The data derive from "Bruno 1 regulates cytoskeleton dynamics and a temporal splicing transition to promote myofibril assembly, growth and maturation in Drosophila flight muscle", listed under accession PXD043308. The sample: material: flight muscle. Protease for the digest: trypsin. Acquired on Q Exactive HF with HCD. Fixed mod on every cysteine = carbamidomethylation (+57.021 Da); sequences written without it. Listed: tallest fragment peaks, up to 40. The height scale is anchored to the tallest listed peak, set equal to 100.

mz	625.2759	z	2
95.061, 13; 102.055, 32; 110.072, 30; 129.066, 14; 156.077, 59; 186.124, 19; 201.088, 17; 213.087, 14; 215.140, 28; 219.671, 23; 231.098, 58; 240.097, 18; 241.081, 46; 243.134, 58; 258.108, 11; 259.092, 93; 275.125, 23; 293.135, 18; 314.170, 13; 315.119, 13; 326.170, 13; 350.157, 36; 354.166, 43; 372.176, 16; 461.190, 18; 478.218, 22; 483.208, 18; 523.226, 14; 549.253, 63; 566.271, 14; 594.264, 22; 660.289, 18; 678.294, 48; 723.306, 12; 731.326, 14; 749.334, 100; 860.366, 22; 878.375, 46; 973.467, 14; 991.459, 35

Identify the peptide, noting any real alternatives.
EQ[+0.9840]LEAEAQGHH (confidence 0.95)

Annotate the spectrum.
a1+ at 102.055, imm(H) at 110.072, y1+ at 156.077, internal EA at 201.088, internal Q[+0.9840]L-CO at 215.140, a2+ at 231.098, b2-H2O+ at 241.081, internal Q[+0.9840]L at 243.134, b2+ at 259.092, y2-H2O+ at 275.125, y2+ at 293.135, internal LEA at 314.170, y3+ at 350.157, b3-H2O+ at 354.166, b3+ at 372.176, y4-NH3+ at 461.190, y4+ at 478.218, b4-H2O+ at 483.208, y5+ at 549.253, y6-H2O+ at 660.289, y6+ at 678.294, y7-H2O+ at 731.326, y7+ at 749.334, y8-H2O+ at 860.366, y8+ at 878.375, y9+ at 991.459